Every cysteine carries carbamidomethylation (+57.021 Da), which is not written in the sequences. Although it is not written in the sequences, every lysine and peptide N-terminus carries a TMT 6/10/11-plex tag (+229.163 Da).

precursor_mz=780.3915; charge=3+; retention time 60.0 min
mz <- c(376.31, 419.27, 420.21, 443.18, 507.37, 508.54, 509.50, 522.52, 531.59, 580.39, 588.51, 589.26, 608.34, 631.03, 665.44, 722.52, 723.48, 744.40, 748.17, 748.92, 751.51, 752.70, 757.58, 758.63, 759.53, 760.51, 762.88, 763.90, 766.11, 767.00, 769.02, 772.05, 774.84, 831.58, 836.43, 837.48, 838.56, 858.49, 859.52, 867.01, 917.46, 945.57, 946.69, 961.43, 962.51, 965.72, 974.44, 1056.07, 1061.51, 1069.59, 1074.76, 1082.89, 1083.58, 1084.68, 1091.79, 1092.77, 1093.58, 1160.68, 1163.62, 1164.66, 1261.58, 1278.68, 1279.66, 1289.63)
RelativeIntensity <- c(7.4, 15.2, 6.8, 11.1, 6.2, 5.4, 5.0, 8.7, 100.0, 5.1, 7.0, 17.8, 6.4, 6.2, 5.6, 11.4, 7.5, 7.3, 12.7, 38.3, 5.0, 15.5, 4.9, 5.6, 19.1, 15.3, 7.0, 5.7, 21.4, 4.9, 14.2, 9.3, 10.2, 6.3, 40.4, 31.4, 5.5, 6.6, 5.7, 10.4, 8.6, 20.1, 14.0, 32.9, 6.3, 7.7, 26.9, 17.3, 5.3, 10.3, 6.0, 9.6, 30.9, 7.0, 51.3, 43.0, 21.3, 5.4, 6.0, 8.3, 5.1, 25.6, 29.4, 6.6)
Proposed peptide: YNTGGNPTEDVSVNSRPFR
P(correct): 99%
Theoretical neutral mass: 2338.1505 Da
Error: +0.9 ppm
Share of listed intensity explained: 43%
Backbone bonds with an ion: 10 of 18
Species: Homo sapiens
Peak labels:
y9²⁺ 531.59
b6 836.43
b16²⁺ 961.43
y18²⁺ 974.44
b10 1278.68
y8-NH3 945.57
y6-NH3 759.53
y10²⁺ 589.26
y13²⁺ 752.70
y3 419.27
y8-NH3+i 946.69
b5 722.52
precursor-H2O³⁺ 774.84
b18²⁺ 1082.89
y9-H2O²⁺ 522.52
b3 608.34
b2 507.37
b10-H2O²⁺ 631.03
b9 1163.62
b4 665.44
y9 1061.51
b10-NH3 1261.58

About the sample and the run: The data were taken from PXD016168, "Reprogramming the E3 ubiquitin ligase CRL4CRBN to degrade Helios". Sample: Homo sapiens. Sample conditions: run type: fraction series; strain: Jurkat; material: cells; health: T-cell acute lymphoblastic leukemia cell line; time: 4 hours; tmt channels: vehicle (DMSO) x3, ALV1 1 µM, ALV2 1 µM; fraction: 14. enzyme=trypsin. MS/MS on Orbitrap Fusion Lumos, fragmentation by CID. Fragments were measured at unit resolution, so match them within 0.5 m/z.